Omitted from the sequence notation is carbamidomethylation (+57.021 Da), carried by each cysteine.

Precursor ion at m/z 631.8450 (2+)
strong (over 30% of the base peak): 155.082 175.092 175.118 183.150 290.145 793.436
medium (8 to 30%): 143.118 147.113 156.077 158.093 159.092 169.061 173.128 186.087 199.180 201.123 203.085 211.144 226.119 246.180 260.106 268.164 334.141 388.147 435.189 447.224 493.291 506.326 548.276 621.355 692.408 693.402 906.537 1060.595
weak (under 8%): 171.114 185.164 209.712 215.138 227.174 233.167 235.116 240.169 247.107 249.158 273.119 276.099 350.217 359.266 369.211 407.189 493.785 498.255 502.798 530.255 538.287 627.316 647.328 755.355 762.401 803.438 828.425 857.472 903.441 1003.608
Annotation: y1 +K (147.113); y2 +V (246.180); y3 +I (359.266); y4 +F (506.326); y5 +D (621.355); y6 +A (692.408); y7 +T (793.436); y8 +L (906.537); y10 +GP (1060.595); b2 +MA (203.085); b3 +G (260.106); y9-H2O 2+ (493.291); y9-NH3 2+ (493.785); a2 (175.092); internal AGP (226.119); internal GPL (268.164); internal ADF (334.141); internal GPLT (369.211); internal TADF (435.189); internal ADFI (447.224); internal PLTAD (498.255)
Peptide: MAGPLTADFIVK
How sure: 0.99
Mods: none
Formula: C58H95N13O16S
Monoisotopic mass: 1261.6740 Da
Precursor error: +1.1 ppm
Matched intensity: 38%
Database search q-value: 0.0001
From protein: ADAMTS-like protein 1 (ADAMTSL1, Q8N6G6)

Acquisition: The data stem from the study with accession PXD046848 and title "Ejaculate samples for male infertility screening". The biological material was derived from Homo sapiens. Sample details: material: seminal plasma; clinical group: healthy normozoospermic fertile. Proteolysis: trypsin. Acquisition was done on Q Exactive HF.